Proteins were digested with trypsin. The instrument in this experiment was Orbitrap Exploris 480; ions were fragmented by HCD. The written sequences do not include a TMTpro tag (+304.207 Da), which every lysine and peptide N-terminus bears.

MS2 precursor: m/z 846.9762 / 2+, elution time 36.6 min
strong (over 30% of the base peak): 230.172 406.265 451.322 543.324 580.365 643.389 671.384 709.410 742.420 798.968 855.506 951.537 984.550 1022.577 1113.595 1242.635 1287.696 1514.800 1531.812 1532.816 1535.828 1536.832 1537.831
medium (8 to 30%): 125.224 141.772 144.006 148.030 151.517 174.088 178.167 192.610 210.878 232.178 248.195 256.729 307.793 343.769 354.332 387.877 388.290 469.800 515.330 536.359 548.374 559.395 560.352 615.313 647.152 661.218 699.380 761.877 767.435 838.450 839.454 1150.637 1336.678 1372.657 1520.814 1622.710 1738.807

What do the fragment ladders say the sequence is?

The uncharged mass of the precursor at m/z 846.9762 (2+) is 1691.938 Da.

y series, C-terminal residue first, counted from water plus a proton (19.018):
y1 451.322: +432.304 = K(+304.21)
y2 580.365: +129.043 = E
y3 709.410: +129.045 = E
y4 838.450: +129.040 = E
y5 951.537: +113.087 = L/I
y6 1022.577: +71.040 = A
y7 1150.637: +128.060 = Q
y8 1287.696: +137.059 = H
Subtract the last y ion from the whole peptide (MH+): 405.25 = T with the terminal +304.21

b series, N-terminal residue first, counted from a proton (1.007):
b1 406.265: +405.258 = T with the terminal +304.21
b2 543.324: +137.059 = H
b3 671.384: +128.060 = Q
b4 742.420: +71.036 = A
b5 855.506: +113.086 = L/I
b6 984.550: +129.044 = E
b7 1113.595: +129.045 = E
b8 1242.635: +129.040 = E
Subtracting water and the last b ion from MH+: 432.30 = K(+304.21)

We match the spectrum to THQALEEEK, calculated mass 1691.934 Da. Caveat: nothing in these steps tells L from I.

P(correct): 0.99
Identified fragments:
mz,ion
406.27,b1
451.32,y1
515.33,a2
543.32,b2
580.37,y2
643.39,a3
671.38,b3
709.41,y3
742.42,b4
838.45,y4
855.51,b5
951.54,y5
984.55,b6
1022.58,y6
1113.60,b7
1150.64,y7
1242.64,b8
1287.70,y8